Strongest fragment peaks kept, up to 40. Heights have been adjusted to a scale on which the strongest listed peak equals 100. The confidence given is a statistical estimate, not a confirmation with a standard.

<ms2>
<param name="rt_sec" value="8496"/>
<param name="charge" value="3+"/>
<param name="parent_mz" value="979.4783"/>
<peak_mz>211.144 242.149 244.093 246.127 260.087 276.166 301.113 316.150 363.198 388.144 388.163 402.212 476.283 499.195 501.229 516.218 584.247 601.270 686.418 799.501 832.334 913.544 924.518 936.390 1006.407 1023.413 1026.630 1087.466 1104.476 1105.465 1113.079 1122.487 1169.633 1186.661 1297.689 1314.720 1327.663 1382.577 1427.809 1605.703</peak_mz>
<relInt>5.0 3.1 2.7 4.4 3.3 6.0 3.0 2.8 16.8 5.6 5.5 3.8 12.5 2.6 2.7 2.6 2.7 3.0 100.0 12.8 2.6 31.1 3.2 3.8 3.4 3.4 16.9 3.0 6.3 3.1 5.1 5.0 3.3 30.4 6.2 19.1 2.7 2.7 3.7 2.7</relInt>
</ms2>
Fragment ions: 211.14 -> int IP | 242.15 -> int QL | 244.09 -> int DQ | 260.09 -> int SGD | 276.17 -> y2 | 301.11 -> int GDQ | 363.20 -> y3 | 388.14 -> int SGDQ | 388.16 -> int C[+57.0215]LN | 476.28 -> y4 | 584.25 -> b6-NH3 | 601.27 -> b6 | 686.42 -> y6 | 799.50 -> y7 | 832.33 -> b8-NH3 | 913.54 -> y8 | 936.39 -> b9 | 1023.41 -> b10 | 1026.63 -> y9 | 1104.48 -> b11-H2O | 1105.47 -> b11-NH3 | 1122.49 -> b11 | 1169.63 -> y10-NH3 | 1186.66 -> y10 | 1297.69 -> y11-NH3 | 1314.72 -> y11 | 1427.81 -> y12
Candidates: {"VSGWGNTM[+15.9949]SSVSGDQLQC[+57.0215]LNIPILSTR": 0.99}
Theoretical neutral mass: 2935.4168 Da
Intensity explained: 88%
Bonds covered: 14 of 26
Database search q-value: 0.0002
Residues the ladder does not order: V1-N6, T7-S9, S12-Q15, P22-I23, T26-R27

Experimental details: Species: Sparus aurata. The protease here was trypsin. The spectra were recorded on Q Exactive.